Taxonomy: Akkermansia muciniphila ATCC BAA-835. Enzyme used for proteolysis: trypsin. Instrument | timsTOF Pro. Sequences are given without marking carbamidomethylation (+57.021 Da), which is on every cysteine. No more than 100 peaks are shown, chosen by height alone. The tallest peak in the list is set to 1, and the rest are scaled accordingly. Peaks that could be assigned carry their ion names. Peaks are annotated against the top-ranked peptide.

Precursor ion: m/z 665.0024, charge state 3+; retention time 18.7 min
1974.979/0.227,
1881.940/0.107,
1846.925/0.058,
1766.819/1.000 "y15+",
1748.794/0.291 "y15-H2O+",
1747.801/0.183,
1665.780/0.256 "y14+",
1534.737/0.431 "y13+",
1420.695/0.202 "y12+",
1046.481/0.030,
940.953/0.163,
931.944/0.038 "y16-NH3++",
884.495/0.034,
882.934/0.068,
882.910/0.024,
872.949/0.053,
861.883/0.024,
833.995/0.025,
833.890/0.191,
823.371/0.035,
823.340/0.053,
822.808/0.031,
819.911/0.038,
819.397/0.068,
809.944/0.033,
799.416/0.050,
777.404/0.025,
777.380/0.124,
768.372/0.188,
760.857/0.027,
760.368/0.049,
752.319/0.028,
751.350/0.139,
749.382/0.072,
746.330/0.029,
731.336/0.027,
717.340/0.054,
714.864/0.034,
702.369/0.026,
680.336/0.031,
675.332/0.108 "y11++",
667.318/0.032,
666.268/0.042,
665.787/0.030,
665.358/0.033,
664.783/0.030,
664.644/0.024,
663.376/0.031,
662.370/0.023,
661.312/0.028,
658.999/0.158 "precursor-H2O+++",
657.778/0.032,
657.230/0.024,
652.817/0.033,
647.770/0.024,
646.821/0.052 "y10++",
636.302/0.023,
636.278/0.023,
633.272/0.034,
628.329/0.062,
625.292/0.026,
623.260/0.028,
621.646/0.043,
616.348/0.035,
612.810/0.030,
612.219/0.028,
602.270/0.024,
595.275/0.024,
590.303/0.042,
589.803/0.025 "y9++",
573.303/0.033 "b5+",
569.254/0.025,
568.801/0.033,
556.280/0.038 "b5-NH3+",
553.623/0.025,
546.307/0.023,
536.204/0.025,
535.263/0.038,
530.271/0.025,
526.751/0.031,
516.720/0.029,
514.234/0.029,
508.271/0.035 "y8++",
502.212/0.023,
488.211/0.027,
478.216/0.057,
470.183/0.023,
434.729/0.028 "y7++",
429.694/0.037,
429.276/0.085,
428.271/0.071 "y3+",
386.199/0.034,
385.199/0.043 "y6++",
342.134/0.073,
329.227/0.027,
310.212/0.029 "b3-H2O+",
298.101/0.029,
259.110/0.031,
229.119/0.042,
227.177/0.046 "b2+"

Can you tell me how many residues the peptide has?
It contains 17 residues.

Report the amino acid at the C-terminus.
Arginine, R.

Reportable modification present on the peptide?
The answer is no.

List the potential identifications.
LLTMNAGNYFVPEDPRR, probability 99%

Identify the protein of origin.
Endonuclease/exonuclease/phosphatase (Amuc_1518, B2ULF2), residues 67 to 83.

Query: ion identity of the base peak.
The ion y15+ accounts for m/z 1766.819: the last 15 residues (TMNAGNYFVPEDPRR), charge 1+.